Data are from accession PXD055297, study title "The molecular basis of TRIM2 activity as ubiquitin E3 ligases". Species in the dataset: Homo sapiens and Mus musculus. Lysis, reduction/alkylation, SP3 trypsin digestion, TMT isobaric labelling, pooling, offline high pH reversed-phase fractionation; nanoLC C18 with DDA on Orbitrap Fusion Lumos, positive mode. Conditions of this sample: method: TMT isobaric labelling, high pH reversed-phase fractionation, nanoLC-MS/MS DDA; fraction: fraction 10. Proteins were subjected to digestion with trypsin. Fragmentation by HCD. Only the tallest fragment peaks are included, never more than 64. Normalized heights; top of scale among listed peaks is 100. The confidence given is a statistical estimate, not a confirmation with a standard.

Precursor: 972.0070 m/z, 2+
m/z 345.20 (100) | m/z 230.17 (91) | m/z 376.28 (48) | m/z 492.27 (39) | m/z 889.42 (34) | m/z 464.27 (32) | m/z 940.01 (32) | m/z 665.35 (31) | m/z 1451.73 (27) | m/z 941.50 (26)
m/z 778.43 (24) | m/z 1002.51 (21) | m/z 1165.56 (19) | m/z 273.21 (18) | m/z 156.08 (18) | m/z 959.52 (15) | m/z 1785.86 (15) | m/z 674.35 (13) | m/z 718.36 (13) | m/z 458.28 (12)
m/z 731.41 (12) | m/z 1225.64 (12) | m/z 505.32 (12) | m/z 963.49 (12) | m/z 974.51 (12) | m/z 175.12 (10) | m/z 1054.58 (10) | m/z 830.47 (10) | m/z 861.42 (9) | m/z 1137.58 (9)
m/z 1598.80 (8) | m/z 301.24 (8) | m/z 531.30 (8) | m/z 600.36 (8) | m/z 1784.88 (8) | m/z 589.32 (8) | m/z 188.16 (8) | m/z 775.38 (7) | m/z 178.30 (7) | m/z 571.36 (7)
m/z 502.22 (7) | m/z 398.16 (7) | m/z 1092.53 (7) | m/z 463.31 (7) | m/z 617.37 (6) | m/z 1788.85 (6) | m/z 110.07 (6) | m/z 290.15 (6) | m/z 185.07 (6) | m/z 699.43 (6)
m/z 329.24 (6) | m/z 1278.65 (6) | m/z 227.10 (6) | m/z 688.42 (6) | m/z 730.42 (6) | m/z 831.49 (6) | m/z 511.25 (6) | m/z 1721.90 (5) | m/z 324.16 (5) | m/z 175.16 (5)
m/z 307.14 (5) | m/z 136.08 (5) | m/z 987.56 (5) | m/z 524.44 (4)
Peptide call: [TMT6plex]-DFPEGNIYLC[Carbamidomethyl]EK[TMT6plex] - high, 90%
Modifications: a TMT 6/10/11-plex tag on the N-terminus, carbamidomethylation on C10 and a TMT 6/10/11-plex tag on K12
Calculated mass: 1941.9912 Da
Intensity explained: 66%
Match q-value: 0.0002
Protein: Lipid droplet-associated hydrolase (Ldah, Q8BVA5)
Taxon: Mus musculus
Precursor neutral mass: 1941.999 Da
Peak labels:
m/z 345.20 (100) (b(1)) | m/z 230.17 (91) (tag ion) | m/z 376.28 (48) (y(1)) | m/z 492.27 (39) (b(2)) | m/z 889.42 (34) (b(6)) | m/z 464.27 (32) (a(2)) | m/z 940.01 (32) (n/a) | m/z 665.35 (31) (y(3)) | m/z 1451.73 (27) (y(10)) | m/z 941.50 (26) (y(5))
m/z 778.43 (24) (y(4)) | m/z 1002.51 (21) (b(7)) | m/z 1165.56 (19) (b(8)) | m/z 273.21 (18) (n/a) | m/z 156.08 (18) (n/a) | m/z 959.52 (15) (n/a) | m/z 1785.86 (15) (n/a) | m/z 674.35 (13) (n/a) | m/z 718.36 (13) (b(4)) | m/z 458.28 (12) (n/a)
m/z 731.41 (12) (n/a) | m/z 1225.64 (12) (y(8)) | m/z 505.32 (12) (y(2)) | m/z 963.49 (12) (p-NH3++) | m/z 974.51 (12) (a(7)) | m/z 175.12 (10) (n/a) | m/z 1054.58 (10) (y(6)) | m/z 830.47 (10) (n/a) | m/z 861.42 (9) (a(6)) | m/z 1137.58 (9) (a(8))
m/z 1598.80 (8) (y(11)) | m/z 301.24 (8) (n/a) | m/z 531.30 (8) (n/a) | m/z 600.36 (8) (n/a) | m/z 1784.88 (8) (n/a) | m/z 589.32 (8) (b(3)) | m/z 188.16 (8) (n/a) | m/z 775.38 (7) (b(5)) | m/z 178.30 (7) (n/a) | m/z 571.36 (7) (n/a)
m/z 502.22 (7) (n/a) | m/z 398.16 (7) (internal-PEGN) | m/z 1092.53 (7) (n/a) | m/z 463.31 (7) (n/a) | m/z 617.37 (6) (n/a) | m/z 1788.85 (6) (n/a) | m/z 110.07 (6) (n/a) | m/z 290.15 (6) (n/a) | m/z 185.07 (6) (n/a) | m/z 699.43 (6) (n/a)
m/z 329.24 (6) (n/a) | m/z 1278.65 (6) (b(9)) | m/z 227.10 (6) (internal-PE) | m/z 688.42 (6) (n/a) | m/z 730.42 (6) (n/a) | m/z 831.49 (6) (n/a) | m/z 511.25 (6) (internal-PEGNI) | m/z 1721.90 (5) (n/a) | m/z 324.16 (5) (n/a) | m/z 175.16 (5) (n/a)
m/z 307.14 (5) (n/a) | m/z 136.08 (5) (immonium Y) | m/z 987.56 (5) (n/a) | m/z 524.44 (4) (n/a)